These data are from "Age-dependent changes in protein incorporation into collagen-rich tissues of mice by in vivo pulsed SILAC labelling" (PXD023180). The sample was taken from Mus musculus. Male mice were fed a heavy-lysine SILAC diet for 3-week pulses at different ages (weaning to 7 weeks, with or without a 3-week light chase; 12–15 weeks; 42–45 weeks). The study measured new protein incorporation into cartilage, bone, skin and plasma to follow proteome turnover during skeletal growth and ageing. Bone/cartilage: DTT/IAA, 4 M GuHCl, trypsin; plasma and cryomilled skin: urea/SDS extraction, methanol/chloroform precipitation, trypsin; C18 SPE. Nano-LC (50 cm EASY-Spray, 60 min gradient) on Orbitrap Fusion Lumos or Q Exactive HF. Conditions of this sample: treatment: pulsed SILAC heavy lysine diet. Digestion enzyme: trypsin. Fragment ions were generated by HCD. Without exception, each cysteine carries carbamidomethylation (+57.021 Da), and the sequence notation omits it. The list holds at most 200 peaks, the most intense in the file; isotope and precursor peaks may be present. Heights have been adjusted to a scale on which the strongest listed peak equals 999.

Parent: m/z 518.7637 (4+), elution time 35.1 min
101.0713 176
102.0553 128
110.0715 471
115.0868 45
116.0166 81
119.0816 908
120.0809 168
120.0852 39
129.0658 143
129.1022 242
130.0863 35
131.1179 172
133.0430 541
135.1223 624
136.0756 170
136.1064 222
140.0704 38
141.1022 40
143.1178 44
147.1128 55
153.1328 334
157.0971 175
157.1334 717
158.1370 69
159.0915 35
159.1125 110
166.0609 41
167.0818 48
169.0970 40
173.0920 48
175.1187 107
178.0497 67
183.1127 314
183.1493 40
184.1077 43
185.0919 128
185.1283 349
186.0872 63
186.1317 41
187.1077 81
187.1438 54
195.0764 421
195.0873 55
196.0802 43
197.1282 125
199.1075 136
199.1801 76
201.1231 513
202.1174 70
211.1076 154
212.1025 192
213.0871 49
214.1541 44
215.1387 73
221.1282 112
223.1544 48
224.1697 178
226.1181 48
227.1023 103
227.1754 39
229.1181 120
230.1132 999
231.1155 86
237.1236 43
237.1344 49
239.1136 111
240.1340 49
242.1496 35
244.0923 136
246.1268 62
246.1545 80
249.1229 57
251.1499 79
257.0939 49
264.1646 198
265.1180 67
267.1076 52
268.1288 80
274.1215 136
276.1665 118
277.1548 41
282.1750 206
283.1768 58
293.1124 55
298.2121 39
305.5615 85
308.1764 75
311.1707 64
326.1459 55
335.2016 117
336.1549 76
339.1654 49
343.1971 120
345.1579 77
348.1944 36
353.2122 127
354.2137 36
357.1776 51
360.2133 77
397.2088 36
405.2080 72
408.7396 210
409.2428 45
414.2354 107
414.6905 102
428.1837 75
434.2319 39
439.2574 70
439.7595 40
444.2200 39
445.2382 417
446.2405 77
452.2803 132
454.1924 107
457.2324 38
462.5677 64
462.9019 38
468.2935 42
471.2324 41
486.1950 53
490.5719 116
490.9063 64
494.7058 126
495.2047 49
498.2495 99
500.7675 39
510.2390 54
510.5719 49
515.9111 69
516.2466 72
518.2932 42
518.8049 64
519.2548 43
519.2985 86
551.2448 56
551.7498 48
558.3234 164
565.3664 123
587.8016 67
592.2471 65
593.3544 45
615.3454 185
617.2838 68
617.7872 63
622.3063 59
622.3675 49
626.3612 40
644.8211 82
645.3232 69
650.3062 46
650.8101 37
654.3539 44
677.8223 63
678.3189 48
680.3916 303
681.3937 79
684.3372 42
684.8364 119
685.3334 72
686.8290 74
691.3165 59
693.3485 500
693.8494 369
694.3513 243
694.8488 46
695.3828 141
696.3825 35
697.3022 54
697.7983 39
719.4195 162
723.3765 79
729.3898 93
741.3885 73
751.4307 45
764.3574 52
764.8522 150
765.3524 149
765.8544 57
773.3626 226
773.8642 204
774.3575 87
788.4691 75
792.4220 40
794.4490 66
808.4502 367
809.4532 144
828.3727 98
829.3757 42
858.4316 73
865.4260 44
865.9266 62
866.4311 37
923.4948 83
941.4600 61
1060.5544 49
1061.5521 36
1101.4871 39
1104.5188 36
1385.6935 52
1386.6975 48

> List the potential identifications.
TQIAICPNNHEVHIYEK(+6) (high)

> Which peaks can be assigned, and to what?
immonium Q at 101.0713; immonium E at 102.0553; immonium H at 110.0715; immonium C(cam) at 133.0430; y1-H2O at 135.1223; immonium Y at 136.0756; y1-NH3 at 136.1064; y1 at 153.1328; a2 at 202.1174; b2-H2O at 212.1025; b2-NH3 at 213.0871; b2 at 230.1132; b2 iso1 at 231.1155; y2-H2O at 264.1646; y2 at 282.1750; y2 iso1 at 283.1768; IAI internal at 298.2121; PNN internal at 326.1459; b3 at 343.1971; AIC internal at 345.1579; y5 2+ at 348.1944; b4-NH3 at 397.2088; b4 at 414.2354; y3 at 445.2382; y3 iso1 at 446.2405; y11 3+ at 462.5677; y11 3+ iso1 at 462.9019; y12 3+ at 515.9111; y12 3+ iso1 at 516.2466; y4 at 558.3234; y9 2+ at 587.8016; PNNHE internal at 592.2471; y10 2+ at 644.8211; y10 2+ iso1 at 645.3232; y11-H2O 2+ at 684.3372; y11-NH3 2+ at 684.8364; y11-NH3 2+ iso1 at 685.3334; PNNHEV internal at 691.3165; y11 2+ at 693.3485; y11 2+ iso1 at 693.8494; y11 2+ iso2 at 694.3513; y11 2+ iso3 at 694.8488; y5 at 695.3828; y5 iso1 at 696.3825; y12-H2O 2+ at 764.3574; y12-NH3 2+ at 764.8522; y12-NH3 2+ iso1 at 765.3524; y12-NH3 2+ iso2 at 765.8544; y12 2+ at 773.3626; y12 2+ iso1 at 773.8642; y6 at 794.4490; y14 2+ at 865.4260; y14 2+ iso1 at 865.9266; y14 2+ iso2 at 866.4311; y7 at 923.4948; y8 at 1060.5544; y8 iso1 at 1061.5521; y11 at 1385.6935; y11 iso1 at 1386.6975

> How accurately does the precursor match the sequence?
Error in ppm: +0.2 (calculated m/z 518.7636).